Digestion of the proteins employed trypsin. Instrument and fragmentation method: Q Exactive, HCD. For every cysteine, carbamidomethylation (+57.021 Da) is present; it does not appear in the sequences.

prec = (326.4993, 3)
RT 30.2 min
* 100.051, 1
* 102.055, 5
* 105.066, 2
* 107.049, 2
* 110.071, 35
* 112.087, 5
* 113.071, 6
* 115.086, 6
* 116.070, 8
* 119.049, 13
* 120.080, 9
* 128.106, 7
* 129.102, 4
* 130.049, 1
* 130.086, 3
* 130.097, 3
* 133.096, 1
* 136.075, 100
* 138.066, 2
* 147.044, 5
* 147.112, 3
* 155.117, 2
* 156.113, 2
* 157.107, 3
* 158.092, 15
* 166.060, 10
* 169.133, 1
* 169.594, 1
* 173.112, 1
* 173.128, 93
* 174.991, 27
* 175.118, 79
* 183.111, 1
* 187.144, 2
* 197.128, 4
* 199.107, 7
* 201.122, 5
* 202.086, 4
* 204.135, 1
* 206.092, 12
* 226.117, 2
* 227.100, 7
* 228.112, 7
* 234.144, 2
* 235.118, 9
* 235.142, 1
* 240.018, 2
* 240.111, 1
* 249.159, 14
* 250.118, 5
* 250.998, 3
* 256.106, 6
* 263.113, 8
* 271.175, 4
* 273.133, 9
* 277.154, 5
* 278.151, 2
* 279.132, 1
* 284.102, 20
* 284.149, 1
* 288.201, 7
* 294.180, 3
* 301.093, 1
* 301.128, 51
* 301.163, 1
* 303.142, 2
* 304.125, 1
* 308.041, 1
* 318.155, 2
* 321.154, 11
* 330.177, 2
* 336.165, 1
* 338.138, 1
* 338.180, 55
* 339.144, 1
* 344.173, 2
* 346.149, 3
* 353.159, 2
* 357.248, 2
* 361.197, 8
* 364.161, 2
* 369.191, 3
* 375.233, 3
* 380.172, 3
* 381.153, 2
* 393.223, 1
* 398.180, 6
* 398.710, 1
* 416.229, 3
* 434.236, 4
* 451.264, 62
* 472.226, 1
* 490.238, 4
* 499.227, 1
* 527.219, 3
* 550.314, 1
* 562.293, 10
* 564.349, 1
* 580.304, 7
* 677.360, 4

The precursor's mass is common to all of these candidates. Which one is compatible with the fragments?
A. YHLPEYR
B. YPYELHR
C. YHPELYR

Final answer: C, YHPELYR. Matching the b and y ions to the spectrum gives 5 for A, 1 for B and 9 for C.

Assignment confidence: near certain, 98%
Fragment annotation: 175.118 [y1], 338.180 [y2], 169.594 [y2^2], 451.264 [y3], 580.304 [y4], 677.360 [y5], 301.128 [b2], 398.180 [b3], 527.219 [b4], 157.107 [y1-18], 158.092 [y1-17], 321.154 [y2-17], 434.236 [y3-17], 562.293 [y4-18], 330.177 [y5-18^2], 398.710 [y6-18^2], 380.172 [b3-18], 273.133 [a2], 499.227 [a4], 199.107 [int(PE-28)], 227.100 [int(PE)], 235.118 [int(HP)], 249.159 [int(LY-28)], 277.154 [int(LY)], 346.149 [int(HPE-18)], 364.161 [int(HPE)], 102.055 [immonium E], 110.071 [immonium H], 112.087 [immonium R-17], 136.075 [immonium Y]